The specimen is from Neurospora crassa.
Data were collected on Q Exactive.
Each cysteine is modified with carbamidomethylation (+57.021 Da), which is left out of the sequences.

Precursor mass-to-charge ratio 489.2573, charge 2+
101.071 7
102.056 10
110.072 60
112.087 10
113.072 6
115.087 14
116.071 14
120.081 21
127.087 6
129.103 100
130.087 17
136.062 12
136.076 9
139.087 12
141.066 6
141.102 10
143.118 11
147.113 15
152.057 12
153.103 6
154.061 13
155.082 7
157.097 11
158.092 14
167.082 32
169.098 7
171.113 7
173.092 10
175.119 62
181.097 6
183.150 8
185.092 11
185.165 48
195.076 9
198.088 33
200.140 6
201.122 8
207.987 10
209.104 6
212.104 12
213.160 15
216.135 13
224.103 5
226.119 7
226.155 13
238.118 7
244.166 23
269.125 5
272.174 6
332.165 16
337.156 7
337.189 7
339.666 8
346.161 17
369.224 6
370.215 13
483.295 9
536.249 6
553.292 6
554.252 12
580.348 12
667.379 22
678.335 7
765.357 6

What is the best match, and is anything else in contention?
LVSPLGS(+79.97)PK (high, 99%)

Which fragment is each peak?
y1-H2O = 129.103, a2 = 185.165, y2 = 244.166, y7-H3PO4 = 667.379, y1-NH3 = 130.087, y1 = 147.113, b2 = 213.160, y2-H2O = 226.155, y6-H3PO4 = 580.348, y5-H3PO4 = 483.295, y6^2 = 339.666, y7 = 765.357